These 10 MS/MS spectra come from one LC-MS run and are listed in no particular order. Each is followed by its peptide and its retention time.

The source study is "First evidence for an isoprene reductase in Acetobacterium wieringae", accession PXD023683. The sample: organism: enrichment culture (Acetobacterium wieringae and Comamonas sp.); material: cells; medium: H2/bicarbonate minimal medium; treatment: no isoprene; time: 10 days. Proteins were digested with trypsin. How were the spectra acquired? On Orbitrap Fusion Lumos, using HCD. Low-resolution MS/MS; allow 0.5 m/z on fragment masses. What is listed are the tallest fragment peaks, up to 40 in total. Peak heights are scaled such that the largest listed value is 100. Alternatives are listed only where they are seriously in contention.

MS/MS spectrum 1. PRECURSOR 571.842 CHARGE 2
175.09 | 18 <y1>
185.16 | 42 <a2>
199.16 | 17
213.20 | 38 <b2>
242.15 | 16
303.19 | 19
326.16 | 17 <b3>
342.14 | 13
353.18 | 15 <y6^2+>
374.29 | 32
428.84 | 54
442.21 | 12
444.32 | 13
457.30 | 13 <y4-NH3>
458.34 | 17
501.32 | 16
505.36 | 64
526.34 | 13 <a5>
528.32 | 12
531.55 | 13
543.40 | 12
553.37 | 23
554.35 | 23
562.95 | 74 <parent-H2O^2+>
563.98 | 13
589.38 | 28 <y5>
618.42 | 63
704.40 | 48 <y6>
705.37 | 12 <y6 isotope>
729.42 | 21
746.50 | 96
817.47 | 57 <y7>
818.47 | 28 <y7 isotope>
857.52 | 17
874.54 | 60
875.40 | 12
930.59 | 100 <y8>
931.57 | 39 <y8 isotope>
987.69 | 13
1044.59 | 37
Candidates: {"VIIIDDSIVR": "99%"}
RT: 35.0 min

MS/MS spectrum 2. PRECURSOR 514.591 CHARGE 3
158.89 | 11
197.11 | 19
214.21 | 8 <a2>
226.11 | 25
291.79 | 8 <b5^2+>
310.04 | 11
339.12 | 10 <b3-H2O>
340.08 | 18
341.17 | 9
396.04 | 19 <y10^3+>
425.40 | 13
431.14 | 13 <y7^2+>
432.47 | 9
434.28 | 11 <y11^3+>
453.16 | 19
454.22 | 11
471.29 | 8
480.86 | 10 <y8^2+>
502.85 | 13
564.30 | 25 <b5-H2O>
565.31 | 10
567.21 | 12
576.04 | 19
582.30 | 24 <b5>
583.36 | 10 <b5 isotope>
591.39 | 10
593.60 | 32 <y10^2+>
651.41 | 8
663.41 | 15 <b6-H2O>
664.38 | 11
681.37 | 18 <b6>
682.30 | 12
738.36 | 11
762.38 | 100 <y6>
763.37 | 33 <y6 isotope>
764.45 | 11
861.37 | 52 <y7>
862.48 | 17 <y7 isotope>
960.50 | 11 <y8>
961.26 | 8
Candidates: {"QLDPQVVGEEHYK": "99%"}
RT: 27.7 min

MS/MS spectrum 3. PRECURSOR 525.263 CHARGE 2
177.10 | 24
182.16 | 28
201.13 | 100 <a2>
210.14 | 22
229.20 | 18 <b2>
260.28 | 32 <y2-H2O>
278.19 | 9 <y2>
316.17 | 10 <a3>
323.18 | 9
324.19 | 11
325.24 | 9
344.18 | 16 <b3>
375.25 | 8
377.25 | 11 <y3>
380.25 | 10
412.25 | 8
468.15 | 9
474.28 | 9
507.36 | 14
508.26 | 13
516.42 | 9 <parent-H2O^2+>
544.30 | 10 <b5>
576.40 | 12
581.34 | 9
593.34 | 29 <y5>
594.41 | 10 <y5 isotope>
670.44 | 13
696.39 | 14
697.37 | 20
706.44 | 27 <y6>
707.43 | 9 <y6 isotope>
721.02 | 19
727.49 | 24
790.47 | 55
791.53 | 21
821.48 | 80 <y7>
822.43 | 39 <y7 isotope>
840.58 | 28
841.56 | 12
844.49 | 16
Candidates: {"DLDLSEVMK": "99%"}
RT: 35.7 min

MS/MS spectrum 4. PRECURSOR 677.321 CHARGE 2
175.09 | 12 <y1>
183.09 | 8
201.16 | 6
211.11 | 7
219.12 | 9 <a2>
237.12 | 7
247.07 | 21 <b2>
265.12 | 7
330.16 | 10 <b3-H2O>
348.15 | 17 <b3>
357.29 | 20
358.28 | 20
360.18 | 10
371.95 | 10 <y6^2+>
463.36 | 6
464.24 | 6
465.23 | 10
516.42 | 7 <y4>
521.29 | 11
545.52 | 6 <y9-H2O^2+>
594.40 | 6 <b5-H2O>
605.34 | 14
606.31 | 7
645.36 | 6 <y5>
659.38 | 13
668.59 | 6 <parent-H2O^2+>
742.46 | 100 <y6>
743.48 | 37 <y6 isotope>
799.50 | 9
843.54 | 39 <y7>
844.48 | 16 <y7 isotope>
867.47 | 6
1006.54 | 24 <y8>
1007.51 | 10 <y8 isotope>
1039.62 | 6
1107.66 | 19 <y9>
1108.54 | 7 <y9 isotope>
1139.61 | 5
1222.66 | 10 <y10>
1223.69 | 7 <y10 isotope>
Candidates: {"MDTYTPELLDR": "99%"}
RT: 33.5 min

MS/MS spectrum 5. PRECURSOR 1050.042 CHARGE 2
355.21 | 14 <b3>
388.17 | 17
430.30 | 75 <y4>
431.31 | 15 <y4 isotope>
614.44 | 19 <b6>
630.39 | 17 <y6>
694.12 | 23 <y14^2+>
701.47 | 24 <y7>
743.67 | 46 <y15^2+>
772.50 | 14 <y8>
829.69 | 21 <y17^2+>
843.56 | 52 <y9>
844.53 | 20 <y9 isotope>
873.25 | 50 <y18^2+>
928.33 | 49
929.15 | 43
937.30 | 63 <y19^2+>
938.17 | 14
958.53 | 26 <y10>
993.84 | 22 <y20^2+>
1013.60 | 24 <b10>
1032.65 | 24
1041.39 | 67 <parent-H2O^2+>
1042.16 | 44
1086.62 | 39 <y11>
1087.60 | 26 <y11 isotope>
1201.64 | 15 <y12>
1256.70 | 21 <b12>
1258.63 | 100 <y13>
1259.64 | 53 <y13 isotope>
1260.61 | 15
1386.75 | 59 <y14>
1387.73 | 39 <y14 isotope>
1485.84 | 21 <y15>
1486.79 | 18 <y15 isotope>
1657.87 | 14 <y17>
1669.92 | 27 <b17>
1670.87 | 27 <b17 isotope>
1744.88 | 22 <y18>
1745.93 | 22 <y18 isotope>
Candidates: {"LIQSGDVKGDKDAAAAEPASR": "99%"}
RT: 23.7 min

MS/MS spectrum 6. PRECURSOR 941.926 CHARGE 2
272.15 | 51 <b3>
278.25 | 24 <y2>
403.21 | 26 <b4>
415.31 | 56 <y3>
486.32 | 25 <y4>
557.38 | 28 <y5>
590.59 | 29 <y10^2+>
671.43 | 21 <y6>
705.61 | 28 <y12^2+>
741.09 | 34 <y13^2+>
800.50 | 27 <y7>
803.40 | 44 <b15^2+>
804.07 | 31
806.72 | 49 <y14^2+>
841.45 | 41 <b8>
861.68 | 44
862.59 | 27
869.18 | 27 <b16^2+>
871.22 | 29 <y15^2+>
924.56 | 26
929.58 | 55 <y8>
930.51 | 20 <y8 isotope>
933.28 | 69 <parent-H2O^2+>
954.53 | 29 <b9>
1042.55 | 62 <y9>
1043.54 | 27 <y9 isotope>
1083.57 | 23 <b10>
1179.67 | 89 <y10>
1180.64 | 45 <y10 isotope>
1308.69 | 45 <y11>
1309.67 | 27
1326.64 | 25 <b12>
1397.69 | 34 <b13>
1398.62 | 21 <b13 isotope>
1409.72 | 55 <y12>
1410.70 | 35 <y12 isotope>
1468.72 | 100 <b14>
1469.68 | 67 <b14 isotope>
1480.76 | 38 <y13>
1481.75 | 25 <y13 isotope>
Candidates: {"AAEMATEHLEENAAHMK": "99%"}
RT: 27.0 min

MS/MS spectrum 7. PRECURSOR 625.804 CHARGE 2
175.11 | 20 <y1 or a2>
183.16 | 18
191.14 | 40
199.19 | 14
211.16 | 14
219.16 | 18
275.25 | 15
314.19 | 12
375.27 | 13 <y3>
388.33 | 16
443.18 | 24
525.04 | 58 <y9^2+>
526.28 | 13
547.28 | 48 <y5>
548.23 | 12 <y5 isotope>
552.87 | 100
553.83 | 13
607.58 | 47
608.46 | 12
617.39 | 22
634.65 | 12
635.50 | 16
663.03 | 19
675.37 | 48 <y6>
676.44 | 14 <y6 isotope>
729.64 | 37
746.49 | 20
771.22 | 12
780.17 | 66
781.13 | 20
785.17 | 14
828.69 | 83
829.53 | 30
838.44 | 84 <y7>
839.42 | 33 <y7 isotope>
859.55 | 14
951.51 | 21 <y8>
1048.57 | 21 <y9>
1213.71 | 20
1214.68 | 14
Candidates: {"DSPLYQGDSIR": "99%"}
RT: 29.2 min

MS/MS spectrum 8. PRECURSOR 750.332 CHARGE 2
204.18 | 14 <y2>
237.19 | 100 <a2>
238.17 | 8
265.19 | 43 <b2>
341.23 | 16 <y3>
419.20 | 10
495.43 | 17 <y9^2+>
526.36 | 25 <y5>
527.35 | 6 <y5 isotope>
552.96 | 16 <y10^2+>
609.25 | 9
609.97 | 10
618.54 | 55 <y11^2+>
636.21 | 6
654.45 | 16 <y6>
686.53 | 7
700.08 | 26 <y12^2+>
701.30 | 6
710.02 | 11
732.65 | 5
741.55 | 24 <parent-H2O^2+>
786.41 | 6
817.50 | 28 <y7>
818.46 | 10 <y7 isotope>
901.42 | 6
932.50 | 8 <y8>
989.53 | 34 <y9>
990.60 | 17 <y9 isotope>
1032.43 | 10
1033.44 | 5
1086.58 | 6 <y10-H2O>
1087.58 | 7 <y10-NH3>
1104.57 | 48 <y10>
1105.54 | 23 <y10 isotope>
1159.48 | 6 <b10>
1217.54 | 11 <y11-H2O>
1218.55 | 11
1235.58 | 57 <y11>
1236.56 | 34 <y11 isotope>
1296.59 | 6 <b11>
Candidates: {"TYMDGDYKGQHGK": "99%"}
RT: 22.1 min

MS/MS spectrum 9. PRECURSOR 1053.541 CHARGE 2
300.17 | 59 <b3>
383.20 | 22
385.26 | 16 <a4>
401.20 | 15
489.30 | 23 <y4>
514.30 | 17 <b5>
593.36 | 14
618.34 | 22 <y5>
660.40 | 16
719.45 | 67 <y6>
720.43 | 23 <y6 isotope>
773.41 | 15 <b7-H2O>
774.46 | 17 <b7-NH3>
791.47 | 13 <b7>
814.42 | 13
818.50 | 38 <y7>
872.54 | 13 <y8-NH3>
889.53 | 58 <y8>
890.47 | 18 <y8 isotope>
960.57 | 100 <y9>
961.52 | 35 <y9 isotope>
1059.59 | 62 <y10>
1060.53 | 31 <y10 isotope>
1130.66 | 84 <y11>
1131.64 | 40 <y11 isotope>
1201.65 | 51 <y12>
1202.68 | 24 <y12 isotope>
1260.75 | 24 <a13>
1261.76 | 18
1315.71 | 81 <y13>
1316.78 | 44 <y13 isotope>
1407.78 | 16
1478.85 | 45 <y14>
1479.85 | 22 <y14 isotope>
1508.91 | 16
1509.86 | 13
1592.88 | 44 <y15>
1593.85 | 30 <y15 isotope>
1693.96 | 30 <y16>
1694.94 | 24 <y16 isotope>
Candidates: {"LADLTNYNAAVAAVTEDQVK": "99%"}
RT: 36.9 min

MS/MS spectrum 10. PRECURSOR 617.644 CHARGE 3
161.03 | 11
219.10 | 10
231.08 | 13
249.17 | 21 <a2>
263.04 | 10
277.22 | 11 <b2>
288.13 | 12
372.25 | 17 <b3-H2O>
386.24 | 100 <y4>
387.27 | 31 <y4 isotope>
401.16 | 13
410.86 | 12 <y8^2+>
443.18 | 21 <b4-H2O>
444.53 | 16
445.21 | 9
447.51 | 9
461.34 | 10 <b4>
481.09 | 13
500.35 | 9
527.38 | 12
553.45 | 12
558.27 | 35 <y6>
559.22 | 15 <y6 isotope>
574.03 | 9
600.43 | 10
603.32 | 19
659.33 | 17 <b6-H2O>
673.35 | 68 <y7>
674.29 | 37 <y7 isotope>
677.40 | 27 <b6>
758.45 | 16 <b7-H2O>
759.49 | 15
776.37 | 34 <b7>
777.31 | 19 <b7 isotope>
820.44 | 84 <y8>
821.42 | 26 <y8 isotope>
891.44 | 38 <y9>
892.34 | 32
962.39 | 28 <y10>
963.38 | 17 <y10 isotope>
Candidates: {"EFLATDVIAAFDGDPAAK": "99%"}
RT: 42.6 min